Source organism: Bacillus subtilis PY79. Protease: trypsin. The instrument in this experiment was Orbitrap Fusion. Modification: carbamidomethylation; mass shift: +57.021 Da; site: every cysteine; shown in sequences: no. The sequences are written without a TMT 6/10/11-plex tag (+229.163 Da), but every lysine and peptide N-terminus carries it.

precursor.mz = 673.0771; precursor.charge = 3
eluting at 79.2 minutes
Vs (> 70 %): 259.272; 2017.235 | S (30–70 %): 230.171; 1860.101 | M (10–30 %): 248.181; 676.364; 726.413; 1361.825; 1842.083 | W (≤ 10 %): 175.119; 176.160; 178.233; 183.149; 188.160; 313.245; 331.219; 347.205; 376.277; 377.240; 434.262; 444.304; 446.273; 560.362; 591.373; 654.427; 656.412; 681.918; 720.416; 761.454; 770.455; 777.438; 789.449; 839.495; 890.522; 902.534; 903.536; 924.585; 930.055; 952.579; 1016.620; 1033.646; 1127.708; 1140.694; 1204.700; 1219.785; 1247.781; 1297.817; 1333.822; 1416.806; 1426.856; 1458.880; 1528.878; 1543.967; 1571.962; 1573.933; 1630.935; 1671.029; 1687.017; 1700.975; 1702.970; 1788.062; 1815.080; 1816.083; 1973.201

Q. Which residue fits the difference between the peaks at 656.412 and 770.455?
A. It works out to 114.043, which fits asparagine (N) (residue mass 114.043).

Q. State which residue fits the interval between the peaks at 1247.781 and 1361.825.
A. The gap is 114.044, which matches asparagine (N), residue mass 114.043.

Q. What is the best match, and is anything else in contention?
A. TIFEGLKNPLVATR (prob. 0.99)

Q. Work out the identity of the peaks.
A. 2017.235: prec; 230.171: cleaved tag; 1361.825: b_8; 1247.781: b_7; 331.219: b_1; 1571.962: b_10; 656.412: y_6; 175.119: y_1; 1573.933: y_12; 1297.817: y_10; 1333.822: a_8; 444.304: b_2; 777.438: b_5; 720.416: b_4; 1687.017: y_13; 1543.967: a_10; 770.455: y_7; 591.373: b_3; 1127.708: y_8; 1671.029: b_11; 890.522: b_6; 1219.785: a_7; 347.205: y_3; 446.273: y_4; 1426.856: y_11; 1458.880: b_9

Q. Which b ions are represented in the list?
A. b1, b2, b3, b4, b5, b6, b7, b8, b9, b10 and b11.